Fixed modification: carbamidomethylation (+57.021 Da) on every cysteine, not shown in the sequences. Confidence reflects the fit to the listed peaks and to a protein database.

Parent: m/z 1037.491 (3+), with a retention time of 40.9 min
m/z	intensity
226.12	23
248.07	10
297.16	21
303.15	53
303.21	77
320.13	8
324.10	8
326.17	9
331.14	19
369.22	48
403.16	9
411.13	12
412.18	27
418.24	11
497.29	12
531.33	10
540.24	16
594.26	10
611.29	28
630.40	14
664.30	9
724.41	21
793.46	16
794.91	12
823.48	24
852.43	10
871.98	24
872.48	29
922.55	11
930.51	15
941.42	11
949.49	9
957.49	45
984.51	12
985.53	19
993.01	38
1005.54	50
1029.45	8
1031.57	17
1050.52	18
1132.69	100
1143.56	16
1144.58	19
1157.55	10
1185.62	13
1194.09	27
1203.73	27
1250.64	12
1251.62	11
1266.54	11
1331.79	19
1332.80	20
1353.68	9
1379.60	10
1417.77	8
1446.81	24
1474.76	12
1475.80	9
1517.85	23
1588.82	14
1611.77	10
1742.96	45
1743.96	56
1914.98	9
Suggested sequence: AESCYLTWDAPLDNGGSEITHYVIDKR
How sure: high, 99%
Also possible: n/a
Molecular formula: C136H204N36O46S
Intensity explained: 31%
Observed mass: 3109.451 Da
Annotation:
y2	303.21
internal PLD	326.17
internal TWD	403.16
internal SCY	411.13
y3	418.24
y4	531.33
y5	630.40
y6	793.46
y14²⁺	794.91
y15²⁺	852.43
y7	930.51
y17²⁺	957.49
y18-NH3²⁺	984.51
y18²⁺	993.01
y8	1031.57
y19²⁺	1050.52
y20²⁺	1143.56
y21²⁺	1194.09
y22²⁺	1250.64
y12	1417.77
y13	1474.76
y14	1588.82

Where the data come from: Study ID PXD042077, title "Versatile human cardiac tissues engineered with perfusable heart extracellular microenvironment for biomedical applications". Source organism: Sus scrofa domesticus. Experimental condition: material: decellularized heart extracellular matrix hydrogel. Peptides were generated by digestion with trypsin. Acquired on Q Exactive HF with HCD.